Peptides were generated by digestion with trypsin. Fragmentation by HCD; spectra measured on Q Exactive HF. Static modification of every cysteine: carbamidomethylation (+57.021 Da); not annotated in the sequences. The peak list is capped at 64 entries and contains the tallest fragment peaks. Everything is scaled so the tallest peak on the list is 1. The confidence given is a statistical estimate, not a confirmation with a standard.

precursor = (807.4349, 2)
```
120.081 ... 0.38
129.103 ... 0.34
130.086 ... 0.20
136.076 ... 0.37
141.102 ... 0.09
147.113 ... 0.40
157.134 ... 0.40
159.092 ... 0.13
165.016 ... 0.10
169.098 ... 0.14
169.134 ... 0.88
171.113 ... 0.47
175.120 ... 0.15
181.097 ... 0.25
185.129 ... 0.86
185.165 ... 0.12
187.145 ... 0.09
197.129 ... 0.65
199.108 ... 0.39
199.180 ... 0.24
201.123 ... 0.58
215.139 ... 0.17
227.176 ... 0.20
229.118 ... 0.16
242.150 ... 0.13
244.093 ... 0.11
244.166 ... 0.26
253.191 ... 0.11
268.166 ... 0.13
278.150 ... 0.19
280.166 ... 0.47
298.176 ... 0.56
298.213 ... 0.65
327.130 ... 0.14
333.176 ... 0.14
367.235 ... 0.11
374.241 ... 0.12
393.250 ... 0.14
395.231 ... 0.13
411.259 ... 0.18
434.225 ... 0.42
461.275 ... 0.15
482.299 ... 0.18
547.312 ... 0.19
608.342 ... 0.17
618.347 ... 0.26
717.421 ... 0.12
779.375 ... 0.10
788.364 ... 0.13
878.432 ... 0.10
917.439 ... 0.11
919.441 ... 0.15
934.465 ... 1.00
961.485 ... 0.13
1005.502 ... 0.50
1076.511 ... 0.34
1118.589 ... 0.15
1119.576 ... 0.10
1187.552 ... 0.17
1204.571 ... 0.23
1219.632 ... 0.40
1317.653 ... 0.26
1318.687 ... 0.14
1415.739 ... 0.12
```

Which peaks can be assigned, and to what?
147.113 is y(1) +K | 374.241 is y(3) +NI | 461.275 is y(4) +S | 608.342 is y(5) +F | 934.465 is y(8) +PND | 1005.502 is y(9) +A | 1118.589 is y(10) +L | 1219.632 is y(11) +T | 199.108 is b(2) +PT | 395.231 is b(4) +PV | 129.103 is y(1)-H2O | 130.086 is y(1)-NH3 | 917.439 is y(8)-NH3 | 181.097 is b(2)-H2O | 278.150 is b(3)-H2O | 171.113 is a(2) | 268.166 is a(3) | 367.235 is a(4) | 280.166 is internal TPV-H2O | 298.176 is internal TPV | 327.130 is internal PND | 411.259 is internal PVTL | 482.299 is internal PVTLA | 120.081 is F immonium

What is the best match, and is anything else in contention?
{"PTPVTLAPNDFSNIK": "99%"}